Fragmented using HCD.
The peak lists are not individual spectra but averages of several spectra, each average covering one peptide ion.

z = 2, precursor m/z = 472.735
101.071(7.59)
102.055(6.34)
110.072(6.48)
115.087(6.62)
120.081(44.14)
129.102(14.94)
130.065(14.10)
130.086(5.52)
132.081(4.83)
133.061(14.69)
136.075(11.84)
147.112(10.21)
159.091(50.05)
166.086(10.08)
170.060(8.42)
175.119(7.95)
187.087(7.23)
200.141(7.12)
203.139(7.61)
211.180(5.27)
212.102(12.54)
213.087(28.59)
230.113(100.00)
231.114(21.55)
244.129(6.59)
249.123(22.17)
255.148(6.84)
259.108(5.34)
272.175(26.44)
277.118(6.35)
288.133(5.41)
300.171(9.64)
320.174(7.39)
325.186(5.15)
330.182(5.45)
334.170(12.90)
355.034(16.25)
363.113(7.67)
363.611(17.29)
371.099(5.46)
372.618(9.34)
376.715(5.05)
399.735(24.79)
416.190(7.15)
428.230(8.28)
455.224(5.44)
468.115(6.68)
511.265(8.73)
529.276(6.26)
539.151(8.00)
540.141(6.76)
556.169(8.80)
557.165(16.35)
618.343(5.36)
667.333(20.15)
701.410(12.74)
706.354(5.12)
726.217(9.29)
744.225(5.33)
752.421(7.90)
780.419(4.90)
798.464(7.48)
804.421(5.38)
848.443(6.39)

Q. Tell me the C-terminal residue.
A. It is asparagine (N).

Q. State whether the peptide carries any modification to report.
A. None.

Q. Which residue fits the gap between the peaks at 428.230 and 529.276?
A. With a residue mass of 101.048, threonine (T) matches the gap of 101.046.

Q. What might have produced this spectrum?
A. WIQTWPN (secure)

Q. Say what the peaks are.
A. 101.071 (immonium Q) | 133.061 (y1) | 159.091 (immonium W) | 212.102 (y2-H2O) | 213.087 (y2-NH3) | 230.113 (y2) | 231.114 (y2 isotope) | 272.175 (a2) | 300.171 (b2) | 416.190 (y3) | 428.230 (b3) | 511.265 (b4-H2O) | 529.276 (b4)

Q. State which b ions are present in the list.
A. b2, b3 and b4.

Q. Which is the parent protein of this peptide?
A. Putative polysaccharide export protein GfcE (gfcE, P0A932), residues 373 to 379.